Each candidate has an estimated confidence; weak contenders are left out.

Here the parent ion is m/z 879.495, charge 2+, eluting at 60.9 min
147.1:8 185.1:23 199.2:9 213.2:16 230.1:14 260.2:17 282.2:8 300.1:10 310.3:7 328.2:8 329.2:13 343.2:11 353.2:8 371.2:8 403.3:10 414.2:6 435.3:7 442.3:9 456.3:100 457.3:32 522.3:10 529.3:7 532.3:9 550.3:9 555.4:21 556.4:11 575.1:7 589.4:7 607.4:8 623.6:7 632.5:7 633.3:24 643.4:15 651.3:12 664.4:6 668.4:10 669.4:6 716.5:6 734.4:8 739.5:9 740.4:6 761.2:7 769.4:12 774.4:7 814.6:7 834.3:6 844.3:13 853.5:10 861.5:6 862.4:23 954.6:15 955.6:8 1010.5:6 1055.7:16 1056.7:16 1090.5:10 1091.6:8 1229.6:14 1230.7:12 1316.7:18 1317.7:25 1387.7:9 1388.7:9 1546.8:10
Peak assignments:
147.1,y1 +K
260.2,y2 +L
456.3,y4 +PV
555.4,y5 +V
668.4,y6 +I
739.5,y7 +A
853.5,y8 +N
954.6,y9 +T
1055.7,y10 +T
1229.6,y11 +C[Propionamide]
1316.7,y12 +S
1387.7,y13 +A
213.2,b2 +IV
300.1,b3 +S
371.2,b4 +A
442.3,b5 +A
529.3,b6 +S
1090.5,b11
282.2,b3-H2O
353.2,b4-H2O
185.1,a2
343.2,a4
414.2,a5
457.3,y4 M+1
955.6,y9 M+1
1091.6,b11 M+1
1230.7,y11 M+1
1388.7,y13 M+1
Proposed peptide: IVSAASC[Propionamide]TTNAIVPVLK
Match confidence: moderate, 75%
Competing matches: other (very low, 25%)
Precursor neutral mass: 1756.975 Da

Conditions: Proteins were digested with trypsin. Which instrument and fragmentation? Orbitrap Fusion and HCD. The fragment scans are low resolution (about ±0.5 m/z).